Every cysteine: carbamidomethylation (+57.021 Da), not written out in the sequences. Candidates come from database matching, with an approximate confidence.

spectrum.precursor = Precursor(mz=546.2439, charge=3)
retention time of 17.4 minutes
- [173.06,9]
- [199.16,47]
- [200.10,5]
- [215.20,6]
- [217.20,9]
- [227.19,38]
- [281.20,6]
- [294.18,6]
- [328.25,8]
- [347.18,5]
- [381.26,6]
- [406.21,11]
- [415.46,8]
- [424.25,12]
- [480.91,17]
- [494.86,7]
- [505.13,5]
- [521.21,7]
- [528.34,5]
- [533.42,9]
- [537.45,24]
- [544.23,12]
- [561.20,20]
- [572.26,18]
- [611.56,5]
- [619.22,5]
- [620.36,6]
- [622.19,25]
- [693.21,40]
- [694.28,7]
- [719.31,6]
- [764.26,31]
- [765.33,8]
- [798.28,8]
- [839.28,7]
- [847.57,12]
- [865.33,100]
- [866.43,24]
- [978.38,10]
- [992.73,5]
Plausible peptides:
* RGDGSVPEYDPSSDR, 90%
Modified residues: none; Bonds covered: 3 of 14; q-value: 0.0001; Organism: Homo sapiens; Residues the ladder does not order: R1-V6, P7-E8, Y9-D10, P11-R15
Fragment matches: 561.20 (y5), 281.20 (y5++), 839.28 (y7), 533.42 (y9++), 572.26 (b6), 798.28 (b8), 544.23 (y5-NH3 or a6), 622.19 (b12-NH3++ or b12-H2O++)

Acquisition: The study's record names Homo sapiens and Human coronavirus OC43. Sample details: strain: HEK293; material: cells. The peptides result from digestion with trypsin. Instrument and fragmentation method: Orbitrap Fusion Lumos, HCD. Low-resolution MS/MS; allow 0.5 m/z on fragment masses.